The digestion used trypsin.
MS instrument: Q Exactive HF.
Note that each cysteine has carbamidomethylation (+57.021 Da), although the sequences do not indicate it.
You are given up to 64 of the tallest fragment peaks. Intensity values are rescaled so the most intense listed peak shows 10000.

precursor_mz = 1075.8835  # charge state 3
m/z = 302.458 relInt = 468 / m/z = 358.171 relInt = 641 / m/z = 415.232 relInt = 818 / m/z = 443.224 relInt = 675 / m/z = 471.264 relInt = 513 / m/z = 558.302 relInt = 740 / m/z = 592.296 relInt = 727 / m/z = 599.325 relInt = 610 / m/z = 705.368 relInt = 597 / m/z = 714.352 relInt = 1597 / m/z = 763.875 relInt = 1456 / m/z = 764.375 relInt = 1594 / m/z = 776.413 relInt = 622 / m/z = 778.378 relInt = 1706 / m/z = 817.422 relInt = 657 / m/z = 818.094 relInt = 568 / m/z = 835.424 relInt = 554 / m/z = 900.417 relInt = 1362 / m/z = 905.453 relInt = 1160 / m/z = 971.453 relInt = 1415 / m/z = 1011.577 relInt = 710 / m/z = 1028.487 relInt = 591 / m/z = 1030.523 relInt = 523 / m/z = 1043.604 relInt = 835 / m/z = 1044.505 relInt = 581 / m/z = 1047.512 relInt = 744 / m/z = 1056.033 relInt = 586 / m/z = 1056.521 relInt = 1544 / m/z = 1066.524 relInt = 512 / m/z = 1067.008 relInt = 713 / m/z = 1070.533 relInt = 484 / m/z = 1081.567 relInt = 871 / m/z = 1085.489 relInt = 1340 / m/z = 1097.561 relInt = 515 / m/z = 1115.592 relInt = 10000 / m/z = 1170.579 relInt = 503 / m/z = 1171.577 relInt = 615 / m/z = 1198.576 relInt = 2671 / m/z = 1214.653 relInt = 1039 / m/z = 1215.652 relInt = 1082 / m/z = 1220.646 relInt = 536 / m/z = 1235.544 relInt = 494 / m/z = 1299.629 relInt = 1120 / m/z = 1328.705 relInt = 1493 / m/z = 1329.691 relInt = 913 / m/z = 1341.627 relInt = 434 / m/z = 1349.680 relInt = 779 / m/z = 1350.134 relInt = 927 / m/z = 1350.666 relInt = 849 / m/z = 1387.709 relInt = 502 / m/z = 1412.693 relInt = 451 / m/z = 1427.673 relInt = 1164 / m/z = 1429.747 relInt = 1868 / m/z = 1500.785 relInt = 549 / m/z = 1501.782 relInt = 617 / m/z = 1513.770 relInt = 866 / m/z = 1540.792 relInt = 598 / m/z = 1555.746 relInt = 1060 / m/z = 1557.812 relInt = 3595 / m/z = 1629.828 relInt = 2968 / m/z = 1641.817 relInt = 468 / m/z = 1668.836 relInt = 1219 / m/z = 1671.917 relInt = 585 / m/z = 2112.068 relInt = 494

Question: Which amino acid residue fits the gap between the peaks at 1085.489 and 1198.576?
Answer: It works out to 113.087, which fits leucine or isoleucine (L/I) (residue mass 113.084).

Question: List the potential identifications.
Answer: RTNVQDGEAGGITQQIGATNVPIEAIQESTK
Assignment confidence: secure

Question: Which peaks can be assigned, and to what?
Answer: 358.171 [internal TQQ] | 443.224 [internal TNVQ] | 471.264 [b_4] | 558.302 [y_10++] | 592.296 [y_5] | 599.325 [b_5] | 705.368 [y_6] | 714.352 [b_6] | 776.413 [y_7] | 778.378 [b_15++] | 900.417 [b_8] | 905.453 [y_8] | 971.453 [b_9] | 1028.487 [b_10] | 1047.512 [b_21-NH3++] | 1056.033 [b_21++] | 1085.489 [b_11] | 1115.592 [y_10] | 1170.579 [a_12] | 1171.577 [a_12 isotope] | 1198.576 [b_12] | 1214.653 [y_11] | 1215.652 [y_11 isotope] | 1299.629 [b_13] | 1328.705 [y_12] | 1427.673 [b_14] | 1429.747 [y_13] | 1500.785 [y_14] | 1501.782 [y_14 isotope] | 1540.792 [y_15-NH3] | 1555.746 [b_15] | 1557.812 [y_15] | 1668.836 [b_16]

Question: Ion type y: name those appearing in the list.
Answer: y5, y6, y7, y8, y10, y11, y12, y13, y14 and y15.

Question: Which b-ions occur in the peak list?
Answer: b4, b5, b6, b8, b9, b10, b11, b12, b13, b14, b15, b16 and b21.

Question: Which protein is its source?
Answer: Eukaryotic translation initiation factor 5B (A0A7M7QB88), residues 783 to 813; it is shared, with other genes numbering 1.